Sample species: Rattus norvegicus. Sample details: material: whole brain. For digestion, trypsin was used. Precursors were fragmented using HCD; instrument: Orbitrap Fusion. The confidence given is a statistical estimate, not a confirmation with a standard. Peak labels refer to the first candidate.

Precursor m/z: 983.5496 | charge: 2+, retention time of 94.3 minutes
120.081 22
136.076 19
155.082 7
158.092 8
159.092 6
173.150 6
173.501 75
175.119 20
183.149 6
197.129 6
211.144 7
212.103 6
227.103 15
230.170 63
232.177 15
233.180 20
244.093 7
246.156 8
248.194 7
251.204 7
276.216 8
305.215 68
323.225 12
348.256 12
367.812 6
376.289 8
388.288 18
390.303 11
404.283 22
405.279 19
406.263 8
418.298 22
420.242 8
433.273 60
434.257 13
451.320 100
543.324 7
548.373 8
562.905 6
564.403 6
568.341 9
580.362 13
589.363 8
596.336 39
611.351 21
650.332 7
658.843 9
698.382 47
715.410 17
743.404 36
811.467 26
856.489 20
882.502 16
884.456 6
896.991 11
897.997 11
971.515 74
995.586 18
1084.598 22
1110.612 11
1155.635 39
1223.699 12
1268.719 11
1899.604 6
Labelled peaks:
451.320 y1 +K[+304.2071]
611.351 y2 +C[+57.0215]
698.382 y3 +S
811.467 y4 +L
882.502 y5 +A
995.586 y6 +L
1110.612 y7 +D
1223.699 y8 +L
433.273 b1 +[+304.2071]-Q
596.336 b2 +Y
743.404 b3 +F
856.489 b4 +L
971.515 b5 +D
1084.598 b6 +L
1155.635 b7 +A
1268.719 b8 +L
405.279 a1
568.341 a2
715.410 a3
120.081 imm(F)
136.076 imm(Y)
305.215 tag ion
Top hit: [+304.2071]-QYFLDLALSC[+57.0215]K[+304.2071]
Confidence in the match: 0.99
Formula: C78[13C]14H146N16[15N]4O24S
Calculated monoisotopic mass: 1965.0891 Da
Error: -2.2 ppm
Intensity explained: 57%
Bonds covered: 10 of 10
Protein: Phospholipid-transporting ATPase (Atp8a1, A6JDA0)
Neutral mass: 1965.085 Da
Order not fixed by the main ion series: none